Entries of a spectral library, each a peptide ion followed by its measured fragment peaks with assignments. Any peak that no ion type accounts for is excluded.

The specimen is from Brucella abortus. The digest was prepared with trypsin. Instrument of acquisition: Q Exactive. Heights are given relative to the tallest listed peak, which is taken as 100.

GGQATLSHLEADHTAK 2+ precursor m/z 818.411
{129.102, 18} y1-H2O; {243.109, 65} b3; {314.145, 17} b4; {319.198, 18} y3; {456.256, 74} y4;
{510.273, 16} b6-H2O; {642.316, 23} y6; {709.835, 17} b14++; {736.355, 18} b15-H2O++; {752.370, 18} b8;
{809.404, 53} precursor-H2O++; {809.905, 61} precursor-NH3++; {884.450, 28} y8; {994.486, 17} b10; {1021.506, 64} y9;
{1108.538, 100} y10; {1180.552, 66} b12; {1221.620, 53} y11; {1322.675, 22} y12
Probability: 99%

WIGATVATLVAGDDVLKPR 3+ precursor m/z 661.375
{159.092, 69} Imm-W; {201.123, 4} internal TV; {212.104, 5} internal GAT-H2O; {230.114, 5} internal GAT; {255.149, 32} y2-NH3;
{272.176, 100} y2; {300.170, 11} b2; {329.182, 4} internal GATV; {357.194, 5} b3; {400.268, 5} y3;
{513.350, 4} y4; {612.417, 12} y5; {727.441, 17} y6; {842.475, 14} y7; {899.493, 49} y8;
{970.534, 67} y9; {1069.604, 44} y10; {1182.684, 20} y11; {1283.723, 19} y12; {1354.762, 15} y13
Probability: 99%

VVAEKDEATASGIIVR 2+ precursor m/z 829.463
{171.150, 32} a2; {175.121, 34} y1; {199.145, 36} b2; {270.182, 14} b3; {630.351, 12} y12++;
{715.444, 17} y7; {730.402, 50} y14++; {816.500, 39} y8; {887.537, 39} y9; {1016.587, 40} y10;
{1131.598, 100} y11; {1259.702, 43} y12; {1459.795, 17} y14
Probability: 99%